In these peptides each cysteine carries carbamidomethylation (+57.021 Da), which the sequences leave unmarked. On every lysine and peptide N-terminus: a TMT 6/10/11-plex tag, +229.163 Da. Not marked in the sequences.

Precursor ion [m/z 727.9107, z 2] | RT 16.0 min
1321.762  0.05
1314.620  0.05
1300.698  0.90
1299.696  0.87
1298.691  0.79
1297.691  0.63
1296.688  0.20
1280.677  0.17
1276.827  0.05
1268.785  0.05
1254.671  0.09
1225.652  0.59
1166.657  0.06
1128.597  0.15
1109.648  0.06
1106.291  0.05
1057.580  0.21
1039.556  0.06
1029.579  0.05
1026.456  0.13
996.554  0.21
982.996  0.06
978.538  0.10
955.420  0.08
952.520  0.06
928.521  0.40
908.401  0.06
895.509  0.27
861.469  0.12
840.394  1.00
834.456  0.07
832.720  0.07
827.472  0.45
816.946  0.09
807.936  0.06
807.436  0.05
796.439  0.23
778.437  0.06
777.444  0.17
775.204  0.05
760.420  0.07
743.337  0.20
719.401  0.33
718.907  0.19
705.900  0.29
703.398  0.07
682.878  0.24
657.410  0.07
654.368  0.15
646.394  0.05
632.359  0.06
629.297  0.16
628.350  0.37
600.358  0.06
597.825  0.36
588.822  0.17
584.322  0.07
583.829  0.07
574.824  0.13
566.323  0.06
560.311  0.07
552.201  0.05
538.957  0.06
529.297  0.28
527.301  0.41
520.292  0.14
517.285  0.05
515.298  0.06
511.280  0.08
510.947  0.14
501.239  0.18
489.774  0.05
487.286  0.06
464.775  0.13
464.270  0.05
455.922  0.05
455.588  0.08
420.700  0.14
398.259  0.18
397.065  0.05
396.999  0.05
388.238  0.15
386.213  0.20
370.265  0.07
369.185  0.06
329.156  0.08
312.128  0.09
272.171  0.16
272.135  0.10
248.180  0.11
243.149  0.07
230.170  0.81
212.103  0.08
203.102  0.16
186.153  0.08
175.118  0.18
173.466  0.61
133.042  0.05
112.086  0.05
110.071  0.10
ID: PAETPAVTLGNR
Match probability: 99%
Runners-up: none in contention
Modified residues: only the fixed ones | Chemical formula: C60[13C]4H108N17[15N]O20 | Theoretical neutral mass: 1453.8092 Da | Share of listed intensity explained: 28% | Bonds covered: 10 of 11 | Protein's organism: Chaetomium thermophilum | Neutral mass: 1453.807 Da | Order not fixed by the main ion series: P5-A6
Matched peaks:
R-NH3 immonium	112.086
y1	175.118
intact tag	230.170
y2-NH3	272.135
y3-NH3	329.156
a2	370.265
b2	398.259
b3	527.301
y5	560.311
a4	600.358
b4	628.350
precursor-H2O^2	718.907
precursor-NH3^2	719.401
b6	796.439
y8	827.472
b7	895.509
y9	928.521
b8-H2O	978.538
b8	996.554
y10-H2O	1039.556
b9	1109.648
y11	1128.597
b10	1166.657

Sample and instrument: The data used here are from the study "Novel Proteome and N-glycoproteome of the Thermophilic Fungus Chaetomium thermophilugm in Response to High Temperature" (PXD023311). The sample was taken from Thermochaetoides thermophila. Sample conditions: strain: CGMCC 3.17990; material: mycelium; medium: CCM medium; time: 3 days growth; temperature: 30, 50 and 55 °C mixed in one TMT set; fraction: 3. Proteolysis: trypsin. Instrument used: Q Exactive Plus. Fragmentation used: HCD.